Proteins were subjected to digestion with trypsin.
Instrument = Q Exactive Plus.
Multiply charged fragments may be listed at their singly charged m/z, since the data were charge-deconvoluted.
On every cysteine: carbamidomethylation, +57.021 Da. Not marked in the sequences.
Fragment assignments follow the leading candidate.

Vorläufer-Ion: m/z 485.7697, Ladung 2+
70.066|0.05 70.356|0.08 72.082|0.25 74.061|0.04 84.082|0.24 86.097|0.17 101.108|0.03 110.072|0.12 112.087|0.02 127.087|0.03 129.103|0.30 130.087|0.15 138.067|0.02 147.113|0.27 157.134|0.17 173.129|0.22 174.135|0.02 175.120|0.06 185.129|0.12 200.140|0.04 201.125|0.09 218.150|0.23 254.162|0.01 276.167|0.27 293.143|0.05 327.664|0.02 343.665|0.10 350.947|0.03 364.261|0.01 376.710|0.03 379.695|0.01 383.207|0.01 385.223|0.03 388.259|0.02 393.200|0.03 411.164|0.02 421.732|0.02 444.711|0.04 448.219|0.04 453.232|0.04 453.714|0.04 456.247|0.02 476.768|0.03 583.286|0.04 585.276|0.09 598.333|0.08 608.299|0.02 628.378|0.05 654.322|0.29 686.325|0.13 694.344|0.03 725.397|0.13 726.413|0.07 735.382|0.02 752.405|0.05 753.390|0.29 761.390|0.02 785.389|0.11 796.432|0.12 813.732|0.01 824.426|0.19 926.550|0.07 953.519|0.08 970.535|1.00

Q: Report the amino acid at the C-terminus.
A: Lysine, written K.

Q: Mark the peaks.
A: {"imm P": 70.066, "imm V": 72.082, "imm K-NH3": 84.082, "imm K": 101.108, "imm R-NH3": 112.087, "y1-H2O": 129.103, "y1-NH3": 130.087, "y1": 147.113, "y2-H2O": 200.140, "y2-NH3": 201.125, "y2": 218.150, "b2": 254.162, "b6^2": 327.664, "b3": 383.207, "y4": 388.259, "precursor-H2O^2": 476.768, "b5": 583.286, "b6": 654.322, "a7": 725.397, "b7-H2O": 735.382, "b7": 753.390, "a8": 796.432, "b8": 824.426, "precursor": 970.535}

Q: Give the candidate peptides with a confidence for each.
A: RPEAEAVAK
P(correct): 99%

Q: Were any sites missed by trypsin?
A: Count: 0.